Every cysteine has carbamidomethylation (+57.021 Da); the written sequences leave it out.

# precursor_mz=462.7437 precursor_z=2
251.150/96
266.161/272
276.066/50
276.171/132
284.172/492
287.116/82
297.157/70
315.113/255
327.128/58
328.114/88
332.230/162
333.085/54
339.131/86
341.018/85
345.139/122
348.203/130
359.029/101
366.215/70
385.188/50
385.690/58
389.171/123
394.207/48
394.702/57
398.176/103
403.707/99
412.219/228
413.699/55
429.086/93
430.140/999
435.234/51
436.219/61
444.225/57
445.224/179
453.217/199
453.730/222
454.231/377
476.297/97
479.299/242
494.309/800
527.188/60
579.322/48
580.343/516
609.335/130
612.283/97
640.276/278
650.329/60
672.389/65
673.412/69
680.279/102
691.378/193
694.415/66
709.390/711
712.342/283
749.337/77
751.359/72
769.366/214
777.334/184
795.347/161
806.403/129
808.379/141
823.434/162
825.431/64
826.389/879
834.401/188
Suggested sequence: TNETFKGK - 0.99
Modifications: none
Elemental formula: C40H65N11O14
Mass error: +1.7 ppm
Explained intensity: 27%
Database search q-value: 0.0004
Protein: Alkyl hydroperoxide reductase C (ahpC, Q1DC07)
Location: 29-36
Protein's organism: Myxococcus xanthus
Cleavage: one end was not made by the enzyme
What each peak is:
327.13: b3-H2O
328.11: b3-NH3
332.23: y3
345.14: b3
403.71: y7-NH3^2+
412.22: y7^2+
454.23: p-NH3^2+
479.30: y4
580.34: y5
691.38: y6-H2O
709.39: y6
806.40: y7-NH3
823.43: y7

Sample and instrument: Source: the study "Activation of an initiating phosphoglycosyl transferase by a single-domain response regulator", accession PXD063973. The sample was prepared from Myxococcus xanthus DK 1622. Experimental condition: strain: DK1622 background; material: cells. Protease for the digest: trypsin. Spectra from Orbitrap Exploris 480, fragmentation method HCD.